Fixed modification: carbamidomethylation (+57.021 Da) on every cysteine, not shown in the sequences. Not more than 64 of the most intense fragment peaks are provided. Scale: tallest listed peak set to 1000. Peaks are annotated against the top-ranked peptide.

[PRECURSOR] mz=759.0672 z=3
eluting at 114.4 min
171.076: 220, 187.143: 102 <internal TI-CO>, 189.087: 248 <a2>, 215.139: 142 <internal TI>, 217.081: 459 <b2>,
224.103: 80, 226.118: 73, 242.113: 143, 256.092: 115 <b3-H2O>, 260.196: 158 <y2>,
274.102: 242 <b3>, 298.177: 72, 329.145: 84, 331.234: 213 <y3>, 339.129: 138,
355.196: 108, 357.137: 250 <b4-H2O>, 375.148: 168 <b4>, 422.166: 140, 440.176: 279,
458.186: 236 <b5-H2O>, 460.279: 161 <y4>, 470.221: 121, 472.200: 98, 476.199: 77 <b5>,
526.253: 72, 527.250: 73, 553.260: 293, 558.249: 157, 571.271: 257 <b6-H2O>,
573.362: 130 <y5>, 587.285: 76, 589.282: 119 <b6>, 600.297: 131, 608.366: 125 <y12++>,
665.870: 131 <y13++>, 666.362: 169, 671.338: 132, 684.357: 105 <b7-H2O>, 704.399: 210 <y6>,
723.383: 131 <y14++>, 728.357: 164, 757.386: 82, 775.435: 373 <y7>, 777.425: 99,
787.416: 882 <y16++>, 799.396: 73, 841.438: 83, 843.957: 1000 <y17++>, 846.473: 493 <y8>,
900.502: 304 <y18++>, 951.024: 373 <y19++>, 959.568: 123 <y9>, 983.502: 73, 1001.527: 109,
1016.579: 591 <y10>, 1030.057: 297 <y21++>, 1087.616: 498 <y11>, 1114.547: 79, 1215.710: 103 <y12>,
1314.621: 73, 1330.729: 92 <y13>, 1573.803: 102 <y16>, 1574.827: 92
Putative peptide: TDGTTILGADDKAGLAAMLEAIK - confident
Chemical formula: C97H167N25O35S
Precursor mass error: +0.9 ppm
Intensity explained: 72%
Bond coverage: 19 of 22
Organism: Bacillus atrophaeus
Neutral mass: 2274.180 Da

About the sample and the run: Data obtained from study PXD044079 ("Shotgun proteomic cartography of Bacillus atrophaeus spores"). The origin of the sample is Bacillus atrophaeus ATCC 9372. Sample details: strain: ATCC 9372; material: spores; extract: SDS-PAGE single band, trypsin digest. The protease used was trypsin. Instrument for these spectra: Q Exactive HF.